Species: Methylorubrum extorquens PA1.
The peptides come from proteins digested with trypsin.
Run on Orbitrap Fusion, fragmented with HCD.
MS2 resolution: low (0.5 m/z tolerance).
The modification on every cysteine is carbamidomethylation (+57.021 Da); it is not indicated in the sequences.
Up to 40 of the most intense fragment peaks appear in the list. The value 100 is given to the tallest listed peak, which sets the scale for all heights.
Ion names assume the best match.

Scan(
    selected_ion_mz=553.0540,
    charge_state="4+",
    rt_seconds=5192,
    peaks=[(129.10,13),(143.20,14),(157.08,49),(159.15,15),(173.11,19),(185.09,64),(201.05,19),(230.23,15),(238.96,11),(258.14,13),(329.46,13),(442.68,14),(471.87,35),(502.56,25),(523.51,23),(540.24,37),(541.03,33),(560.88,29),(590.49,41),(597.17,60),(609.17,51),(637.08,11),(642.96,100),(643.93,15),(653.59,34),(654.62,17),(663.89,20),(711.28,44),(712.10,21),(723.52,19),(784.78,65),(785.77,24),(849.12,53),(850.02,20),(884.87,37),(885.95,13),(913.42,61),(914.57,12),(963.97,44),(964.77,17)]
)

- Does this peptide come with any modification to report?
  No, none to report.

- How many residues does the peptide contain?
  20 residues long.

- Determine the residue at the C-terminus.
  R (arginine).

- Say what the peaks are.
  157.08 a2 or y1-H2O, 185.09 b2, 471.87 y8²⁺, 523.51 y13³⁺, 540.24 y9²⁺, 597.17 y10²⁺, 609.17 y16³⁺, 642.96 y17³⁺, 653.59 y11²⁺, 711.28 y12²⁺, 784.78 y13²⁺, 849.12 y14²⁺, 884.87 y15²⁺, 913.42 y16²⁺, 963.97 y17²⁺

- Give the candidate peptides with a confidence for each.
  * IAVTGAEFDLLHALCLRPGR (firm, 99%)

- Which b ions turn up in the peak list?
  b2.

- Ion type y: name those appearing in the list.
  y8, y9, y10, y11, y12, y13, y14, y15, y16 and y17.

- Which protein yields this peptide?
  Regulatory protein VirG (Mchl_4066, B7KZT5), residues 161 to 180.

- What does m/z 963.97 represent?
  The signal at m/z 963.97 corresponds to y17²⁺, namely the last 17 residues (TGAEFDLLHALCLRPGR), charge 2+.